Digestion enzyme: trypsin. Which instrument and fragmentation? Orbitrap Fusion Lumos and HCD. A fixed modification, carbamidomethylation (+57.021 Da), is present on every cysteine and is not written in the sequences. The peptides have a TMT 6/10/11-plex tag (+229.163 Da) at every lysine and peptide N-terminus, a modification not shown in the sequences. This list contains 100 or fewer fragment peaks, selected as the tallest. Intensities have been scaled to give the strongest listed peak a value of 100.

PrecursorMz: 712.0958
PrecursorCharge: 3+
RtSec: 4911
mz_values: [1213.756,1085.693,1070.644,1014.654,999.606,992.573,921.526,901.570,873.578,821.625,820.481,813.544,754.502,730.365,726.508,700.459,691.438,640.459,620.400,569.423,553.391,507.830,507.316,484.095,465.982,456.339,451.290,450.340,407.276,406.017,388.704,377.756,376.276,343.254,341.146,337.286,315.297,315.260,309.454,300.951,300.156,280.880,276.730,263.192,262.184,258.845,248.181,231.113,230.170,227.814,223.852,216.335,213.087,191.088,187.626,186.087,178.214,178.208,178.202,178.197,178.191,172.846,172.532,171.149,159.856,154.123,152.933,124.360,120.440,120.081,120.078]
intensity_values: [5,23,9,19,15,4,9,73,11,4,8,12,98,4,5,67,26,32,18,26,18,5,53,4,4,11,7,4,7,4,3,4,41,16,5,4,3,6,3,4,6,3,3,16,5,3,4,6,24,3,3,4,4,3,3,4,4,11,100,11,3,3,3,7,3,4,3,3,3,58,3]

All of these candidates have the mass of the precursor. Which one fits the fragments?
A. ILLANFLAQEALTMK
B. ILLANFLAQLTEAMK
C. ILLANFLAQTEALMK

Result: C, ILLANFLAQTEALMK.

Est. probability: 0.99
Peaks accounted for:
- 376.276: y1
- 507.316: y2
- 620.400: y3
- 691.438: y4
- 820.481: y5
- 921.526: y6
- 343.254: b1
- 456.339: b2
- 569.423: b3
- 640.459: b4
- 754.502: b5
- 901.570: b6
- 1014.654: b7
- 1085.693: b8
- 1213.756: b9
- 315.260: a1
- 726.508: a5
- 873.578: a6
- 186.087: internal-AN
- 120.081: imm F
- 230.170: cleaved tag